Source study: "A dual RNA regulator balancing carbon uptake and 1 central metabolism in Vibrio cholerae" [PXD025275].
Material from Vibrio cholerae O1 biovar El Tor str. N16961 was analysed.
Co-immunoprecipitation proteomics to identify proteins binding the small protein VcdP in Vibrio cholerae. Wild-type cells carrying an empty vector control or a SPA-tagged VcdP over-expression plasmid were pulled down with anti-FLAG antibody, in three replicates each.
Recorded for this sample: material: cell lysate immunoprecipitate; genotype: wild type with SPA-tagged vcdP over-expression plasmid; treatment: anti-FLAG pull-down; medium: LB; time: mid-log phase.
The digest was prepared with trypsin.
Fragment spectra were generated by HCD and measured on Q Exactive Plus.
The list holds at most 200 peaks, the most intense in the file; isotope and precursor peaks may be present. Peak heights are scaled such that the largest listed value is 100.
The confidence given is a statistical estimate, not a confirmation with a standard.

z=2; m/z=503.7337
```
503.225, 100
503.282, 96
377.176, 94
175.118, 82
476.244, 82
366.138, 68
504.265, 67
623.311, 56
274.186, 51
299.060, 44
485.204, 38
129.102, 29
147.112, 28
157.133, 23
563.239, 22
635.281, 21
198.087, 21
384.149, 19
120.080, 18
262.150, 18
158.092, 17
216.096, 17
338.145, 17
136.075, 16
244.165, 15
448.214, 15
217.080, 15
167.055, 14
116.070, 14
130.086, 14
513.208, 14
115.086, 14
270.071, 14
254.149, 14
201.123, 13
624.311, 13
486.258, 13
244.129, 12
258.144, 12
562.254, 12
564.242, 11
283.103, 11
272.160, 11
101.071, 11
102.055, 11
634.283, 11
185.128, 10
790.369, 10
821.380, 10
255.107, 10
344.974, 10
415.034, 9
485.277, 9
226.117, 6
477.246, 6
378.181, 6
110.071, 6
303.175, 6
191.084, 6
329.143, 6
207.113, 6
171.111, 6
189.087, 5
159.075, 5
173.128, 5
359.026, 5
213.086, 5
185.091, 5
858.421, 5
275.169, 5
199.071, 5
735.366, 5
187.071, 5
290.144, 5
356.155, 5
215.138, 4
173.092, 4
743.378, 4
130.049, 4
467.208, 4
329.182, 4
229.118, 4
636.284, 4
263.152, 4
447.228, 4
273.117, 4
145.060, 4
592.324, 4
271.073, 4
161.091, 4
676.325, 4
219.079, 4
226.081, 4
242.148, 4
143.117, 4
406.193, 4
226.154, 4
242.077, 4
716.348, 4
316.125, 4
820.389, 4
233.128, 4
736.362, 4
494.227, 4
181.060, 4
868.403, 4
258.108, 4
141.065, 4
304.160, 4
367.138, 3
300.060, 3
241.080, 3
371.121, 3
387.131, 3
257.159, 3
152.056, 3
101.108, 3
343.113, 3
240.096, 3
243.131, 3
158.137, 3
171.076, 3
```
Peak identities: 377.18 is y3, 175.12 is y1, 476.24 is y4, 366.14 is b5-H2O, 623.31 is y5, 198.09 is a3, 384.15 is b5, 120.08 is Imm-F, 158.09 is y1-NH3, 216.10 is internal GGT, 448.21 is y9++, 513.21 is b6-H2O, 624.31 is y5 isotope, 283.10 is b4, 101.07 is Imm-Q, 821.38 is y8-NH3, 255.11 is a4, 477.25 is y4 isotope, 378.18 is y3 isotope, 290.14 is y2, 356.16 is a5, 273.12 is y2-NH3, 226.08 is b3, 820.39 is y8-H2O, 141.07 is a2, 367.14 is b5-H2O isotope
Match: (pyro)-QGGGTFVSDR (almost certain, 99%)
Modifications: cyclisation to pyroglutamate on the N-terminus; Chemical formula: C42H63N13O16; Monoisotopic mass: 1005.4516 Da; Mass error: +1.3 ppm; Cleavages seen: 8 of 9; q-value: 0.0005; Neutral mass: 1005.453 Da; Stretches of unproven order: none